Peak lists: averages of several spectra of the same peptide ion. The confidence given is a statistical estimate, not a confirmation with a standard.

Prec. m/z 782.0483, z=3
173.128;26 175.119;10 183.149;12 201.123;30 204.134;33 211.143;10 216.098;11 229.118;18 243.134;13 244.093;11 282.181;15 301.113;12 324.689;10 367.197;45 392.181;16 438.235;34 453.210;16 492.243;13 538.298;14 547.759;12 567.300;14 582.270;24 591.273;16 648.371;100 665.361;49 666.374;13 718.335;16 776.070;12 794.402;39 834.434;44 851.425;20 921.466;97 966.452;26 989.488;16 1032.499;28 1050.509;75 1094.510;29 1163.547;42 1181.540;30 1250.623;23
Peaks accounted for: {"PL-CO internal": 183.149, "a2": 201.123, "y2": 204.134, "PL internal": 211.143, "QS internal": 216.098, "b2": 229.118, "LE internal": 243.134, "N(deam)Q internal": 244.093, "PLA internal": 282.181, "GN(deam)Q internal": 301.113, "y6(2+)": 324.689, "y3": 367.197, "y4": 438.235, "b4": 453.210, "b10(2+)": 547.759, "b11-H2O(2+)": 582.270, "b11(2+)": 591.273, "y6": 648.371, "b6": 665.361, "b6 isotope": 666.374, "b7": 794.402, "y8": 834.434, "b8": 851.425, "y9": 921.466, "b9": 966.452, "y10-H2O": 1032.499, "y10": 1050.509, "b10": 1094.510, "b11": 1181.540, "y12": 1250.623}
Rank 1: VESHLVEGN(deam)QSLESGEPLAYGK, very high
PTMs: deamidation on N9 | Theoretical neutral mass: 2343.1230 Da | Explained intensity: 83%

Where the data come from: The sample was prepared from Escherichia coli. Fragmentation | HCD.